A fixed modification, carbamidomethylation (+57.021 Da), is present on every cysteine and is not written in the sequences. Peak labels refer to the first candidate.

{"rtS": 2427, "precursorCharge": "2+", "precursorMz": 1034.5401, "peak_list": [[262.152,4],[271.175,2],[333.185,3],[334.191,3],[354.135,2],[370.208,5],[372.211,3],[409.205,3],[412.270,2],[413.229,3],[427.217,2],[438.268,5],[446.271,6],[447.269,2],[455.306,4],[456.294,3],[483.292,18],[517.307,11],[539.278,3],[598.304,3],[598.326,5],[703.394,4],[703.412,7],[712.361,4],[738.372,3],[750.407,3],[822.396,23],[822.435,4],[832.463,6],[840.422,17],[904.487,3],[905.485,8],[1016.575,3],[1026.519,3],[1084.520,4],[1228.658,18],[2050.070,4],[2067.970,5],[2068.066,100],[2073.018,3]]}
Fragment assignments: 262.152 y2 +SR, 333.185 y3 +A, 446.271 y4 +L, 517.307 y5 +A, 703.412 y7 +SV, 832.463 y8 +E, 1016.575 y10 +LA, 1228.658 y12 +PD, 370.208 b5, 483.292 b6 +L, 598.326 b7 +D, 712.361 b8 +N, 840.422 b9 +Q, 822.396 b9-H2O, 2068.066 parent
Sequences that fit:
1. GGAALLDNQPDLAESVALASR (prob. 0.99)
Precursor mass error: +2.9 ppm
Share of listed intensity explained: 74%
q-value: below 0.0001
Protein: Phosphoenolpyruvate carboxylase (ppc, Q9A871)
Precursor neutral mass: 2067.066 Da
Stretches of unproven order: G1-L5, P10-D11, L12-A13, S15-V16, S20-R21

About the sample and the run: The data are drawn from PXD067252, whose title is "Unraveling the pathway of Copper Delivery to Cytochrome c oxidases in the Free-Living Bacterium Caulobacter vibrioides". Sample species: Caulobacter vibrioides NA1000. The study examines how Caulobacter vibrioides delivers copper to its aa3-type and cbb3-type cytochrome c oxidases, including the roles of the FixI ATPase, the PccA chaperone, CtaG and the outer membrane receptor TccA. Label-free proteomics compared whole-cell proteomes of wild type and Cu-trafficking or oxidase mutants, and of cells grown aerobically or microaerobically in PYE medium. Sample conditions: strain: NA1000; material: whole cells. The peptides result from digestion with trypsin. Note that the instrument was timsTOF Pro.